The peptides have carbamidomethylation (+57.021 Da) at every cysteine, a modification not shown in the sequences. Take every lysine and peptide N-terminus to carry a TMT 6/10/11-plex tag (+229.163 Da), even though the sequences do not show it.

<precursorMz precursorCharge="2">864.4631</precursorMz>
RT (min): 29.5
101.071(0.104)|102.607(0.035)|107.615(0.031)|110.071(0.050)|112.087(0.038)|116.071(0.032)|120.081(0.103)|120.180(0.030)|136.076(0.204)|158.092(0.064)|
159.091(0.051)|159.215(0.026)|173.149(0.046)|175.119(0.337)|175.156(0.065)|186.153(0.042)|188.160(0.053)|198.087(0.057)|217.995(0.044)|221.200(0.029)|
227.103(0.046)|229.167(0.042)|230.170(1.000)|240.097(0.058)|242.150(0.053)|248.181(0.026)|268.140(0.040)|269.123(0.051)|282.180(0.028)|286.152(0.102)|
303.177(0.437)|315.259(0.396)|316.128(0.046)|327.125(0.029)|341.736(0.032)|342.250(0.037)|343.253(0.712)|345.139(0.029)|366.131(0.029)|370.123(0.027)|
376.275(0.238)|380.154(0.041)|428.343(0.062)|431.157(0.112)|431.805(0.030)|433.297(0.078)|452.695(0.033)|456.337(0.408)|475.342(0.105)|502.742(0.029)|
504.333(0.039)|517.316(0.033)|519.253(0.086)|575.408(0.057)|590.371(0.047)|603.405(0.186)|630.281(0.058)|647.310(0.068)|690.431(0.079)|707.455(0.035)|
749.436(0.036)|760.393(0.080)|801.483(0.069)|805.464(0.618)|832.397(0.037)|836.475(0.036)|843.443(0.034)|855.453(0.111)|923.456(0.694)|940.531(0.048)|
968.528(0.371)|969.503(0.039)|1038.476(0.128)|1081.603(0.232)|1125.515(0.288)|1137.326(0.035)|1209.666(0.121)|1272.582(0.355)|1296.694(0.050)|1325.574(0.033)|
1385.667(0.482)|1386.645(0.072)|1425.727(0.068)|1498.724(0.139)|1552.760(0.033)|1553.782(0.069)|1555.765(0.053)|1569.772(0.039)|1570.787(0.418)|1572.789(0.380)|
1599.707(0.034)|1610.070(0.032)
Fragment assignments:
- intact tag, 230.17
- b1, 343.25
- y7, 923.46
- b5, 805.46
- y11, 1385.67
- y2, 303.18
- b2, 456.34
- a1, 315.26
- b6, 968.53
- y10, 1272.58
- y1, 175.12
- y9, 1125.52
- b7, 1081.60
- immonium Y, 136.08
- b3, 603.41
- y8, 1038.48
- b8, 1209.67
- p-H2O++, 855.45
- immonium Q, 101.07
- immonium F, 120.08
- y2-NH3, 286.15
- y4, 519.25
- y6, 760.39
- b4, 690.43
- y5, 647.31
- y1-NH3, 158.09
- a2, 428.34
- y5-NH3, 630.28
- a3, 575.41
- int IQ, 242.15
- b9, 1296.69
- a6, 940.53
- immonium R-NH3, 112.09
- int QSE, 345.14
- int SDY, 366.13
Interpretation: LLFSDYIQSEQR
How sure: very strong
Other candidates: none
PTMs: only the fixed ones | Precursor error: +1.4 ppm | Matched intensity: 70% | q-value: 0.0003 | Protein match: Epiplakin 1 (LOC121109863, A0A8V0XU44) | Organism: Gallus gallus | Measured neutral mass: 1726.912 Da | Stretches of unproven order: none

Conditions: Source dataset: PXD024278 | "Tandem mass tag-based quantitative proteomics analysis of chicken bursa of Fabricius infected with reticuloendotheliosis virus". Biological source: Gallus gallus. The sample: strain: specific-pathogen-free chicken; material: bursa of Fabricius; fraction: 5. Protease used: trypsin. The instrument was Q Exactive Plus, and the fragmentation method was HCD.